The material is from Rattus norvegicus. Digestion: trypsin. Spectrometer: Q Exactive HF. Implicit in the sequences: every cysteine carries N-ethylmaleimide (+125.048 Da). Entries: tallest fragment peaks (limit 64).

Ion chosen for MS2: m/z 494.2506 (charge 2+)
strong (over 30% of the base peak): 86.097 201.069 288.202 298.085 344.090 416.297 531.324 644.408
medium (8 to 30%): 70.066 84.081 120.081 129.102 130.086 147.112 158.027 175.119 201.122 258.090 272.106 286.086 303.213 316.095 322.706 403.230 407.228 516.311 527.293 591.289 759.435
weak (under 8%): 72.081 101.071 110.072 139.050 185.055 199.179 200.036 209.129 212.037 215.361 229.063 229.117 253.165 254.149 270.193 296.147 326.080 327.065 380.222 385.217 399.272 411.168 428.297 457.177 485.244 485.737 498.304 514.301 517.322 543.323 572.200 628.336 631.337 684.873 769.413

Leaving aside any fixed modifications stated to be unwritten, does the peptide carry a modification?
No, none to report.

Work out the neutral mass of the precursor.
M = (m/z − 1.00728) × 2 = 986.487 Da.

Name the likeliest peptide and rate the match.
CDIDIRK
Conf.: 0.99
Other candidates: -

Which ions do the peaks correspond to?
84.081 -> K-NH3 immonium; 86.097 -> L/I immonium; 129.102 -> y1-H2O; 130.086 -> y1-NH3; 147.112 -> y1; 201.069 -> a1; 201.122 -> int(DI-CO); 229.117 -> int(DI); 270.193 -> int(IR); 303.213 -> y2; 316.095 -> a2; 322.706 -> y5²⁺; 326.080 -> b2-H2O; 344.090 -> b2; 380.222 -> y6²⁺; 385.217 -> int(DIR); 399.272 -> y3-NH3; 416.297 -> y3; 457.177 -> b3; 485.244 -> p-H2O²⁺; 485.737 -> p-NH3²⁺; 498.304 -> int(IDIR); 514.301 -> y4-NH3; 531.324 -> y4; 572.200 -> b4; 644.408 -> y5; 759.435 -> y6

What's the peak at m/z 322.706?
m/z: 322.706 | Ion: y5²⁺ | Description: the last 5 residues (IDIRK), charge 2+